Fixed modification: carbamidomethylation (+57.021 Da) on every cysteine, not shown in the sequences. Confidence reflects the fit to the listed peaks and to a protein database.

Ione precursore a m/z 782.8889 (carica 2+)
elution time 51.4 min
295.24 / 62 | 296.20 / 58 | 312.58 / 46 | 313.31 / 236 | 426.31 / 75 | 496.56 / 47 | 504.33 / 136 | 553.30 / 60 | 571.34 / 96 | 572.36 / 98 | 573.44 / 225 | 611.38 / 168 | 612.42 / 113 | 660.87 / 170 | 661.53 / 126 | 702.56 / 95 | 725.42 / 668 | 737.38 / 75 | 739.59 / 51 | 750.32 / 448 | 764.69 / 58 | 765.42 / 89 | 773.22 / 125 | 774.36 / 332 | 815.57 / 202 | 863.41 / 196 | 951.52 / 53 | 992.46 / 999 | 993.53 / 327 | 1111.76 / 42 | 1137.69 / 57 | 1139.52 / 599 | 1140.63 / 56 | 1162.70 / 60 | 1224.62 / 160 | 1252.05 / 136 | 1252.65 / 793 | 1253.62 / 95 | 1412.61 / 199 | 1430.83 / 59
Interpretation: DVER(+6)EDIEFICK(+6) - confident
Modified residues: a heavy SILAC label on R4 and a heavy SILAC label on K12
Theoretical neutral mass: 1563.7642 Da
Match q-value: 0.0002
Source protein: T-complex protein 1 subunit delta (Cct4, P80315)
Protein's organism: Mus musculus
Measured neutral mass: 1563.763 Da
Identified fragments:
295.24: y2-H2O
313.31: y2
426.31: y3
573.44: y4
611.38: y9++
702.56: y5
725.42: y11++
750.32: b6
774.36: prec-H2O++
815.57: y6
863.41: b7
992.46: b8
993.53: b8 13C
1139.52: b9
1140.63: b9 13C
1224.62: a10
1252.65: b10
1253.62: b10 13C
1412.61: b11

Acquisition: Derived from Mus musculus. Recorded for this sample: strain: TtT/GF; material: cultured cells; silac mix: vehicle (light) and SB431542 TGFβ receptor I inhibitor (heavy); fraction: fraction 2. Digestion protease: trypsin. The peptides were measured on LTQ Orbitrap. Fragments were measured at unit resolution, so match them within 0.5 m/z.